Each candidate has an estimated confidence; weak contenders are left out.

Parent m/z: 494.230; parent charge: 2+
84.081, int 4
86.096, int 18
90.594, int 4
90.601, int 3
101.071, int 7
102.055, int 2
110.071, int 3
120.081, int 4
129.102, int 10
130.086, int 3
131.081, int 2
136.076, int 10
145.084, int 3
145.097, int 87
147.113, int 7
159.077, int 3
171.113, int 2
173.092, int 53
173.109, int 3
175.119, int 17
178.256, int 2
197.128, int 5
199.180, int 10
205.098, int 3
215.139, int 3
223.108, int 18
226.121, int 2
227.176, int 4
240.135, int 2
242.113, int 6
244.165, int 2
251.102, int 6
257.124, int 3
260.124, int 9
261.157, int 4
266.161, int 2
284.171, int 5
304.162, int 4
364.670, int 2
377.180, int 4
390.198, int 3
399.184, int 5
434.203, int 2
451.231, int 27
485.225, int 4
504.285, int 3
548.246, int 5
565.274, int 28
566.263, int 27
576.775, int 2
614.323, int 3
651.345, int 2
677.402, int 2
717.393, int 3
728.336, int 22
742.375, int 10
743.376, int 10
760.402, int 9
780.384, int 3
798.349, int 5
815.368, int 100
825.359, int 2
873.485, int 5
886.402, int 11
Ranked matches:
* TASYNFER (99%)
Modifications: none
Elemental formula: C43H62N12O15
Backbone bonds with an ion: 7 of 7
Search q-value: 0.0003
Precursor neutral mass: 986.445 Da
Order taken from the database: none
Explained peaks:
* 175.119 = y1
* 304.162 = y2
* 451.231 = y3
* 565.274 = y4
* 728.336 = y5
* 364.670 = y5²⁺
* 815.368 = y6
* 886.402 = y7
* 173.092 = b2
* 260.124 = b3
* 434.203 = y3-NH3
* 548.246 = y4-NH3
* 798.349 = y6-NH3
* 399.184 = y6-H2O²⁺
* 242.113 = b3-H2O
* 145.097 = a2
* 485.225 = precursor-H2O²⁺
* 131.081 = int(AS-CO)
* 159.077 = int(AS)
* 223.108 = int(SY-CO)
* 251.102 = int(SY)
* 102.055 = immonium E
* 120.081 = immonium F
* 136.076 = immonium Y

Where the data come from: Experimental condition: organism: Saccharomyces cerevisiae. Enzyme: trypsin. Precursor fragmentation: HCD.